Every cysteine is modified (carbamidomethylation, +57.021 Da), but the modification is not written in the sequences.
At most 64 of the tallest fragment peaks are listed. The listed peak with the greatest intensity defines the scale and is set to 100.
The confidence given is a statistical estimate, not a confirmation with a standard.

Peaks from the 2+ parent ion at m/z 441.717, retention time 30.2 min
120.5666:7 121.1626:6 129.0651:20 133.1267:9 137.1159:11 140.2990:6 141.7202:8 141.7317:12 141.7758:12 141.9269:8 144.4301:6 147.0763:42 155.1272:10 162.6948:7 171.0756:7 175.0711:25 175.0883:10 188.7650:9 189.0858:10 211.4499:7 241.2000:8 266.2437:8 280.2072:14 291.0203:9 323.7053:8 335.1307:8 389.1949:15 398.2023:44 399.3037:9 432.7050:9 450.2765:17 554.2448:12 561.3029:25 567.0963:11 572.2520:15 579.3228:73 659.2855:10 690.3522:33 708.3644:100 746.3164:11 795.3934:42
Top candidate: SSEER(+10.01)EK(+8.01)
Estimated confidence: 99%
Other contenders: n/a
PTMs: a heavy SILAC label on R5 and a heavy SILAC label on K7
Elemental formula: C21[13C]12H57N5[15N]6O16
Calculated monoisotopic mass: 881.4209 Da
Share of listed intensity explained: 59%
Cleavages seen: 5 of 6
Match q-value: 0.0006
Order not shown by the fragments: R5-E6
Marked peaks: 155.1272 [y1], 450.2765 [y3], 579.3228 [y4], 708.3644 [y5], 795.3934 [y6], 398.2023 [y6²⁺], 175.0711 [b2], 137.1159 [y1-H2O], 690.3522 [y5-H2O], 389.1949 [y6-H2O²⁺], 147.0763 [a2], 554.2448 [internal EER(+10.01)E]

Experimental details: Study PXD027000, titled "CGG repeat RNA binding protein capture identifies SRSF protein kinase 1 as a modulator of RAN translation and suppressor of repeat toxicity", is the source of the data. The analysed material came from Homo sapiens. The sample: strain: HEK293T; material: cells; extract: FLAG pull-down of PP7-tagged RNA. Digestion enzyme: trypsin. Measured on Orbitrap Fusion (HCD).